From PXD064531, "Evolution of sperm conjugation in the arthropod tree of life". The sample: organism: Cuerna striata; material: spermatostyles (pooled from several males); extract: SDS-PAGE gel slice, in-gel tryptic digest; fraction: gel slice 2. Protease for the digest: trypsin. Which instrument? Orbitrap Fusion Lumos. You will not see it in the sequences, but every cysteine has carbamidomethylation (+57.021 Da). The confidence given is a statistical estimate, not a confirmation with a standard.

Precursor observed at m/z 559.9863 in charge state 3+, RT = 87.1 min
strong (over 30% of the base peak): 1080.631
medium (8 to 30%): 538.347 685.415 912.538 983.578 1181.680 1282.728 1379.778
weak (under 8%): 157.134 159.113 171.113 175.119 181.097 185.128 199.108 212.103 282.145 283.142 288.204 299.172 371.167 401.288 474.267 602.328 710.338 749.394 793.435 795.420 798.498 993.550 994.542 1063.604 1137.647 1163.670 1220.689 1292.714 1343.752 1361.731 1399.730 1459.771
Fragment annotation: 157.134 [a2], 171.113 [int(PT-CO)], 175.119 [y1], 181.097 [int(PT-H2O)], 185.128 [b2], 199.108 [int(PT)], 212.103 [int(NP)], 282.145 [b3-NH3], 283.142 [int(ANP)], 288.204 [y2], 299.172 [b3], 401.288 [y3], 538.347 [y4], 685.415 [y5], 798.498 [y6], 912.538 [y7], 983.578 [y8], 1063.604 [y9-NH3], 1080.631 [y9], 1163.670 [y10-H2O], 1181.680 [y10], 1282.728 [y11], 1379.778 [y12]
Suggested sequence: IANPTTPANLFHILR
Certainty: very high, 99%
Modifications: none | Chemical formula: C77H124N22O20 | Monoisotopic mass: 1676.9362 Da | Mass error: +0.5 ppm | Bonds covered: 13 of 14 | Stretches of unproven order: I1-A2